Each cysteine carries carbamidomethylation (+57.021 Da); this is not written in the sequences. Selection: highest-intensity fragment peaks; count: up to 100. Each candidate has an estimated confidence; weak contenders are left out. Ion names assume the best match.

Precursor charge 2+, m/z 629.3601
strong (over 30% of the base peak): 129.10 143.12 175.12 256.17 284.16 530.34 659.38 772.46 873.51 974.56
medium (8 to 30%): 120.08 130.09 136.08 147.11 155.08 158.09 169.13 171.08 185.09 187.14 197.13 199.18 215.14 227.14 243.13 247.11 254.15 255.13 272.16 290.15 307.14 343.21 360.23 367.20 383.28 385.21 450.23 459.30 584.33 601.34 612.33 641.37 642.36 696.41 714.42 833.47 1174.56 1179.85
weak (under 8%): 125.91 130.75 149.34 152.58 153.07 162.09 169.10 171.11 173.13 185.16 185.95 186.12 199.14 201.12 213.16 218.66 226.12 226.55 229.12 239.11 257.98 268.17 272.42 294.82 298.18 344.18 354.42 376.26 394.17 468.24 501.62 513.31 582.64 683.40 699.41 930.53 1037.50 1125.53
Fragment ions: y1-H2O (129.10); y1-NH3 (130.09); y1 (147.11); a2 (199.14); b2 (227.14); a3 (256.17); b3 (284.16); b4-H2O (367.20); b4 (385.21); b5-H2O (468.24); y6-H2O (683.40); y7 (772.46); y8 (873.51); y9 (974.56)
Proposed peptide: (+26)-ISGTTALQEALK, unlikely, 30%
Measured neutral mass: 1256.706 Da

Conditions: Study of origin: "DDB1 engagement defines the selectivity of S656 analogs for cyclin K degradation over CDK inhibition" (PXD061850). Sample source (organism): Homo sapiens. Conditions of this sample: strain: OCI-AML5; material: cells. The enzyme used for digestion was trypsin. The instrument in this experiment was Q Exactive HF; ions were fragmented by HCD.